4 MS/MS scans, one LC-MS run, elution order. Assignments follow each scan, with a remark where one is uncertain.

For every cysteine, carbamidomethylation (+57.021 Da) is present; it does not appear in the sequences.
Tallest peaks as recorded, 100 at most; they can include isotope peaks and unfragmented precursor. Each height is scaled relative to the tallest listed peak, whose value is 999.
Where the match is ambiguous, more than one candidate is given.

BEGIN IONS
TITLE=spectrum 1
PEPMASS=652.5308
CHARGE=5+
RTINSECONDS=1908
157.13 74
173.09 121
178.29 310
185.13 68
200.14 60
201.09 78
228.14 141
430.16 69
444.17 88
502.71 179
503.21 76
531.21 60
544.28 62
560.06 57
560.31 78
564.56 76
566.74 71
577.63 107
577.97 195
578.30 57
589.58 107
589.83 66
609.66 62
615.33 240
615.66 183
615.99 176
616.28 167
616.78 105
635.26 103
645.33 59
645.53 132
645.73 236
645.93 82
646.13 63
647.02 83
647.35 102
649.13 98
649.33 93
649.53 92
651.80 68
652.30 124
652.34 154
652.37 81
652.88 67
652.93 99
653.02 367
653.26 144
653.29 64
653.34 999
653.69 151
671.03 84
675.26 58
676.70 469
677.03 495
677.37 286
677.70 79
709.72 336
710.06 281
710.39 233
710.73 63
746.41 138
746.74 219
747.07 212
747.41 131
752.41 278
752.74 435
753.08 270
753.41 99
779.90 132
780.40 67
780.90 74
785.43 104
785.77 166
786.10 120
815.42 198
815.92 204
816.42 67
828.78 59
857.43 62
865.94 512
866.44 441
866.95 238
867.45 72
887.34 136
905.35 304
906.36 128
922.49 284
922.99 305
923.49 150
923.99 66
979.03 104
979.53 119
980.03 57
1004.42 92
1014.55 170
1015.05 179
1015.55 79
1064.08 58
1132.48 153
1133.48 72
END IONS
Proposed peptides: unidentified

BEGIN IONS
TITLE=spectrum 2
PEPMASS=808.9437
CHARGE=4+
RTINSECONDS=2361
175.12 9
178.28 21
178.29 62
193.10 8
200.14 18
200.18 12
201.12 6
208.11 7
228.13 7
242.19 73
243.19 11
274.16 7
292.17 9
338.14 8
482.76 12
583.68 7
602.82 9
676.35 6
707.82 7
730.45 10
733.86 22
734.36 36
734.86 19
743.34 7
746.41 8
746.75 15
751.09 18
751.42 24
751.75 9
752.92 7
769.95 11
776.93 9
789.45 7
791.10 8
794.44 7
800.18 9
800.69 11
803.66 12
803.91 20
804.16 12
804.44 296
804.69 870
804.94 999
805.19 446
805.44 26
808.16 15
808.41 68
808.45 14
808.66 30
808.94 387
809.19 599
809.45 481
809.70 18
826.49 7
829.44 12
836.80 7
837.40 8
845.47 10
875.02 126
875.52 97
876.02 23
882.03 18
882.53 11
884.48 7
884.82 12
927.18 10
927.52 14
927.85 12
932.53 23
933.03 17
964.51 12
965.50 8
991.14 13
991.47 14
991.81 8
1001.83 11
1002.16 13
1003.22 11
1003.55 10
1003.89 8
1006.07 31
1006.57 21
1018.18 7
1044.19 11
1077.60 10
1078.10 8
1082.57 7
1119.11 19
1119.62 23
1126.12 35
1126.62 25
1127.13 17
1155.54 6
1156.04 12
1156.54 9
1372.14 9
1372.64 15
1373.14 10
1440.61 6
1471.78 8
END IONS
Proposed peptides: {"QPE(+14.02)VKEEKPE(+14.02)FDPILLRPVDDLELTVR": "10%", "QPEVKE(+14.02)EKPE(+14.02)FDPILLRPVDDLELTVR": "10%", "QPEVKEE(+14.02)KPE(+14.02)FDPILLRPVDDLELTVR": "10%"}
Fragment ions (best match): y1 at 175.12, internal-TV at 201.12, b2-H2O at 208.11, b8-H2O 2+ at 482.76, y15 3+ at 583.68, b10-H2O 2+ at 602.82, b11-H2O 2+ at 676.35, y6 at 730.45, b12-H2O 2+ at 733.86, b12-NH3 2+ at 734.36, b12-NH3 2+ isotope at 734.86, y19 3+ at 751.09, y19 3+ isotope at 751.42, y19 3+ 2nd isotope at 751.75, y13 2+ at 769.95, y26 4+ at 776.93, prec-H2O 4+ at 804.44, prec-NH3 4+ at 804.69, prec-NH3 4+ isotope at 804.94, prec-NH3 4+ 2nd isotope at 805.19, prec-NH3 4+ 3rd isotope at 805.44, prec 4+ at 808.94, prec 4+ isotope at 809.19, prec 4+ 2nd isotope at 809.45, prec 4+ 3rd isotope at 809.70, y14 2+ at 826.49, y21 3+ at 836.80, b7-NH3 at 837.40, y7 at 845.47, y15 2+ at 875.02, y15 2+ isotope at 875.52, y15 2+ 2nd isotope at 876.02, y16 2+ at 932.53, y16 2+ isotope at 933.03, b8-H2O at 964.51, b8-NH3 at 965.50, y25 3+ at 1003.22, y25 3+ isotope at 1003.55, y25 3+ 2nd isotope at 1003.89, y17 2+ at 1006.07, y17 2+ isotope at 1006.57, y18 2+ at 1077.60, y18 2+ isotope at 1078.10, y19 2+ at 1126.12, y19 2+ isotope at 1126.62, y19 2+ 2nd isotope at 1127.13, b25-NH3 2+ at 1471.78

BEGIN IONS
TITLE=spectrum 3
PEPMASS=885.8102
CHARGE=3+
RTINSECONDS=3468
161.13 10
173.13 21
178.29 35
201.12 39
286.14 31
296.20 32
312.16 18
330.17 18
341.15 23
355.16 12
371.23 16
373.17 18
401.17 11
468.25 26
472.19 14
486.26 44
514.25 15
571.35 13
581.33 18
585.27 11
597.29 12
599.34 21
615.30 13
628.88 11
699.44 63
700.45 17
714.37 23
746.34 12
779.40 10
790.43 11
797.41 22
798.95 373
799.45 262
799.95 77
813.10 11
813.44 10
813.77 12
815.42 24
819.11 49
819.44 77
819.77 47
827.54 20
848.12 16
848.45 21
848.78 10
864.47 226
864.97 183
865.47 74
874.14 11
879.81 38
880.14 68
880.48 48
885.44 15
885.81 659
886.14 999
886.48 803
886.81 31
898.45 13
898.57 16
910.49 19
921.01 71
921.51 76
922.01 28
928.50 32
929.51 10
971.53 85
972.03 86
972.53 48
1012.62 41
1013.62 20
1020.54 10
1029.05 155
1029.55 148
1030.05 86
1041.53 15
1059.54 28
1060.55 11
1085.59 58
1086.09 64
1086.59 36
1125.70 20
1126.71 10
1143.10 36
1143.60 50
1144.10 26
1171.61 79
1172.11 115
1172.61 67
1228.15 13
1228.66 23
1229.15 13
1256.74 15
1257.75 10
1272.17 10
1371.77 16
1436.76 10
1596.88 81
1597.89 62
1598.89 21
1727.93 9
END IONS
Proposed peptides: unassigned

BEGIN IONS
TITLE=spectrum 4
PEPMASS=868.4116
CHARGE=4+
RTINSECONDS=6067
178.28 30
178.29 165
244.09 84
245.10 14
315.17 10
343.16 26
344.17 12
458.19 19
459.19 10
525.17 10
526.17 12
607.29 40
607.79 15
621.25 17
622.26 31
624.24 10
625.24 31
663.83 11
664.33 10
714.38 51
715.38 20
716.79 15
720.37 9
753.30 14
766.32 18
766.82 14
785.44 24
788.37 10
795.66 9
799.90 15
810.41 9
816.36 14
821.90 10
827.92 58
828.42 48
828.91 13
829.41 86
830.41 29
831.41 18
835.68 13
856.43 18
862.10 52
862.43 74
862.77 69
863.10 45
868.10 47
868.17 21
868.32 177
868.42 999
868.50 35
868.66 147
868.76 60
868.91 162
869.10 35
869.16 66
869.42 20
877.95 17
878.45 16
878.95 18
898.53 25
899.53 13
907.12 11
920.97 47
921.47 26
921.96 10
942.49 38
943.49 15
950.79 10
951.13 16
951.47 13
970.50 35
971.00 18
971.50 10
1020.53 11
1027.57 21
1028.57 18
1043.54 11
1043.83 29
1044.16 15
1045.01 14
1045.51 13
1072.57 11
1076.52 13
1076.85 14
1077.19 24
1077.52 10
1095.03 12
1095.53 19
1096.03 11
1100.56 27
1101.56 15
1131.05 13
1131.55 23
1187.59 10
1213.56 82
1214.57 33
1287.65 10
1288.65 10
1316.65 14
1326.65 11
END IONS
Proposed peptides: {"DQVDYMDVSTQQVVSVGASLIPFLEHDDANR with a sodium ion in place of a proton (+21.982 Da); the site is not settled": "90%"}
Fragment ions: b2 at 244.09, b2 isotope at 245.10, a3 at 315.17, b3 at 343.16, b3 isotope at 344.17, b4 at 458.19, b4 isotope at 459.19, y10 2+ at 607.29, y10 2+ isotope at 607.79, b5 at 621.25, y11 2+ at 663.83, y11 2+ isotope at 664.33, y12 2+ at 720.37, y15 2+ at 827.92, y15 2+ isotope at 828.42, y15 2+ 2nd isotope at 828.91, y25 3+ at 907.12, y17 2+ at 920.97, y17 2+ isotope at 921.47, y17 2+ 2nd isotope at 921.96, y26 3+ at 950.79, y26 3+ isotope at 951.13, y26 3+ 2nd isotope at 951.47, y18 2+ at 970.50, y18 2+ isotope at 971.00, y18 2+ 2nd isotope at 971.50, y29 3+ at 1076.52, y29 3+ isotope at 1076.85, y29 3+ 2nd isotope at 1077.19, y29 3+ 3rd isotope at 1077.52, y10 at 1213.56, y10 isotope at 1214.57, y11 at 1326.65

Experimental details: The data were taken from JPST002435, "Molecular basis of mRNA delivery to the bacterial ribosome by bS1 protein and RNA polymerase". Organism: Escherichia coli. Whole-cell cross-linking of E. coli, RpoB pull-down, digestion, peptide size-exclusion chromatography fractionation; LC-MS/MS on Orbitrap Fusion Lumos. Sample details: fraction: peptide SEC fraction 6. The digest was prepared with trypsin. Precursors were fragmented using HCD; instrument: Orbitrap Fusion Lumos.